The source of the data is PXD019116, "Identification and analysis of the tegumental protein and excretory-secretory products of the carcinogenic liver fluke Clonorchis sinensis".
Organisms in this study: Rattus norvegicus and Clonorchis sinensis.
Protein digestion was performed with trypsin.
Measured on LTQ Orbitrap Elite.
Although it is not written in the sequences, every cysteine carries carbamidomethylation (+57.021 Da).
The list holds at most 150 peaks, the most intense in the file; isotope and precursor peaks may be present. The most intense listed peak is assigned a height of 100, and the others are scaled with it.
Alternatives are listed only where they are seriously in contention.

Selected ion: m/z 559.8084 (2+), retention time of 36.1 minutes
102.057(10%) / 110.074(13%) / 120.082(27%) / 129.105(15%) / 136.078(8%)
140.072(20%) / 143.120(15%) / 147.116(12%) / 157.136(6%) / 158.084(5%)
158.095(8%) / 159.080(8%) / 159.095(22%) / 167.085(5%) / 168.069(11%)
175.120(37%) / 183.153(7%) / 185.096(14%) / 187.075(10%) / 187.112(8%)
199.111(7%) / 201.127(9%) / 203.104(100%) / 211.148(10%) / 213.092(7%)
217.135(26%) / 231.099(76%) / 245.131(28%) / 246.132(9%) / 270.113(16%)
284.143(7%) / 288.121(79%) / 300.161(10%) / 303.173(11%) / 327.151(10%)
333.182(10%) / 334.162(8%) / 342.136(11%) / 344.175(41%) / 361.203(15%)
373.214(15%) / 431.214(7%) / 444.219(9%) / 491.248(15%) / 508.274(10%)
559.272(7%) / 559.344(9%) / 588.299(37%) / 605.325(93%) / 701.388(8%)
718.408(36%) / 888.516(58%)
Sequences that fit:
  TEGIIPFWR (confidence 99%)
Mods: none | Theoretical neutral mass: 1117.5920 Da | Matched intensity: 75% | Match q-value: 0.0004 | Measured neutral mass: 1117.602 Da | Order not shown by the fragments: T1-E2
Identified fragments: imm E 102.057; imm F 120.082; y(1)-17 158.095; imm W 159.095; y(1) 175.120; internal EG 187.075; a(2) 203.104; b(2)-18 213.092; internal PF-28 217.135; b(2) 231.099; internal PF 245.131; internal PF isotope 246.132; b(3)-18 270.113; b(3) 288.121; internal EGI 300.161; y(2)-17 344.175; y(2) 361.203; internal PFW 431.214; y(3)-17 491.248; y(3) 508.274; y(4)-17 588.299; y(4) 605.325; y(5)-17 701.388; y(5) 718.408; y(7) 888.516